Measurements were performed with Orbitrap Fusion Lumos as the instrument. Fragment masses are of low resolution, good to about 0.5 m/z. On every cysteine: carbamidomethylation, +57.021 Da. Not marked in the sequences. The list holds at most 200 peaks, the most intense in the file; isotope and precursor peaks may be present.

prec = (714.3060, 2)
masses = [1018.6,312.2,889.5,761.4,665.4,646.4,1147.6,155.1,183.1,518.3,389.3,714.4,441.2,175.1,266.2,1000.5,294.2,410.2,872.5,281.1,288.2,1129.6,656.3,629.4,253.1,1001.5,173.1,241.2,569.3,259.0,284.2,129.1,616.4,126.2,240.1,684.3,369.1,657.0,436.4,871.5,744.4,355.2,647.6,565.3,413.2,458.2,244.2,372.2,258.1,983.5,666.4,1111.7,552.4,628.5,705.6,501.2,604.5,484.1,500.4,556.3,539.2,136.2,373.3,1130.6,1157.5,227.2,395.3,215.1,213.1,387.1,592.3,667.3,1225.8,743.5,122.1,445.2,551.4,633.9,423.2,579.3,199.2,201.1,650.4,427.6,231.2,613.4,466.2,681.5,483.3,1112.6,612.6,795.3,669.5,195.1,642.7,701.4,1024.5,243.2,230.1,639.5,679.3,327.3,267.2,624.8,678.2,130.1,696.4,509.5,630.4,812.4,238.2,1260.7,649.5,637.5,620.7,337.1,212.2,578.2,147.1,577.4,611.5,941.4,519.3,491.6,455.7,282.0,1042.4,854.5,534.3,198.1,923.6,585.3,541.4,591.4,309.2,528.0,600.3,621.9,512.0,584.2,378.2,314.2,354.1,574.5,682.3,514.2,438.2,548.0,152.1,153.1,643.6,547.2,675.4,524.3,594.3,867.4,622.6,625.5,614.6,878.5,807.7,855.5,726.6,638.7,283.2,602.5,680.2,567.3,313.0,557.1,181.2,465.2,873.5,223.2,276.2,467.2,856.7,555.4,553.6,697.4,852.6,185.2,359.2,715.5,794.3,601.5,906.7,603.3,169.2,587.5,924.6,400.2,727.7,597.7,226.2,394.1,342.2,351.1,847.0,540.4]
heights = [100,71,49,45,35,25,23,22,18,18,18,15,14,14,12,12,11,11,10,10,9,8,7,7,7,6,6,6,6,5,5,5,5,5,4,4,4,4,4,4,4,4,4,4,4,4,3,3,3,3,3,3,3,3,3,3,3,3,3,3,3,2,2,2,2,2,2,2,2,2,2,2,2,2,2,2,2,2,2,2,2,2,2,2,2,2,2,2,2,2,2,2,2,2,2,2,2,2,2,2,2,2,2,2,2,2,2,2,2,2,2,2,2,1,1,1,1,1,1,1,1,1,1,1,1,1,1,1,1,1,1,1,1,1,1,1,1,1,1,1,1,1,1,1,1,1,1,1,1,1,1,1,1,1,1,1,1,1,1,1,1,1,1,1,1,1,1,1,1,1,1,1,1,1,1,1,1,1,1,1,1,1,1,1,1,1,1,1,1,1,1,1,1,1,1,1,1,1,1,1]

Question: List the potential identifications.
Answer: S(+79.97)LEEQDQETLR (99%)

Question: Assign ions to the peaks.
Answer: 175.1 (y1 +R), 288.2 (y2 +L), 389.3 (y3 +T), 518.3 (y4 +E), 646.4 (y5 +Q), 761.4 (y6 +D), 889.5 (y7 +Q), 445.2 (y7++), 1018.6 (y8 +E), 1147.6 (y9 +E), 281.1 (b2 +S(+79.97)L), 410.2 (b3 +E), 539.2 (b4 +E), 500.4 (y4-H2O), 628.5 (y5-H2O), 629.4 (y5-NH3), 743.5 (y6-H2O), 744.4 (y6-NH3), 871.5 (y7-H2O), 872.5 (y7-NH3), 1000.5 (y8-H2O), 1129.6 (y9-H2O), 183.1 (b2-H3PO4), 312.2 (b3-H3PO4), 441.2 (b4-H3PO4), 569.3 (b5-H3PO4), 684.3 (b6-H3PO4), 253.1 (a2), 665.4 (parent-H3PO4++), 519.3 (y4 M+1), 540.4 (b4 M+1), 630.4 (y5-NH3 M+1), 873.5 (y7-NH3 M+1)

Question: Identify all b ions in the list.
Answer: b2, b3 and b4.

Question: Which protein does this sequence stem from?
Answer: Nestin (NES, P48681), residues 746 to 756.